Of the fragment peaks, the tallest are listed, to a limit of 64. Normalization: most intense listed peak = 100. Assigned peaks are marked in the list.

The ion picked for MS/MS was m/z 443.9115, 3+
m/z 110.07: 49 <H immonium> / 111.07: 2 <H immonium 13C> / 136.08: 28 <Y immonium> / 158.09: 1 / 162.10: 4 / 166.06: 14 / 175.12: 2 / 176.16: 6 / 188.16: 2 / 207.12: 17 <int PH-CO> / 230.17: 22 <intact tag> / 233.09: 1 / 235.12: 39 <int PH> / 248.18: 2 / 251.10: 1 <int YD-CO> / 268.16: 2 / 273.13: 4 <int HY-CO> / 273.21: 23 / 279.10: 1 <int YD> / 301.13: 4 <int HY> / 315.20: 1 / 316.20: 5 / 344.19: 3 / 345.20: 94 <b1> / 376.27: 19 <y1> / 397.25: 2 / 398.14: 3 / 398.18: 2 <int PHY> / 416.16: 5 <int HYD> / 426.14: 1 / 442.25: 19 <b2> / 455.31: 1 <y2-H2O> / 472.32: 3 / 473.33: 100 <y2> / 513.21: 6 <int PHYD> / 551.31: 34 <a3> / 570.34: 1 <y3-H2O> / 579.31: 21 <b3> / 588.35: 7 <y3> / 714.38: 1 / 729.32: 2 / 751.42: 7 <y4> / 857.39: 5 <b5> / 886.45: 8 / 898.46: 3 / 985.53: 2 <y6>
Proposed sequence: (tmt)-DPHYDPK(tmt)
Chance of being right: 99%
Runners-up: none in contention
Mods: a TMT 6/10/11-plex tag on the N-terminus and a TMT 6/10/11-plex tag on K7 | Monoisotopic mass: 1328.7130 Da | Error: -0.3 ppm | Matched intensity: 84% | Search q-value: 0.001 | From protein: Thymocyte nuclear protein 1 (NEMVEDRAFT_v1g183084, A7RXH3) | Protein positions: 120-126 | Protein's organism: Nematostella vectensis | Precursor neutral mass: 1328.713 Da | Stretches of unproven order: none

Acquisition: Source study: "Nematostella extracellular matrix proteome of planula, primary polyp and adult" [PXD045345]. The sample was obtained from Nematostella vectensis. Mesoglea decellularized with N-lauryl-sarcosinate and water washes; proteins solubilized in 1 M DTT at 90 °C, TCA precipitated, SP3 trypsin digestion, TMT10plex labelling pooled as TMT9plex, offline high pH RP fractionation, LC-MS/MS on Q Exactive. Conditions of this sample: material: decellularized mesoglea (extracellular matrix). Protease used: trypsin. The mass spectrometer was Q Exactive.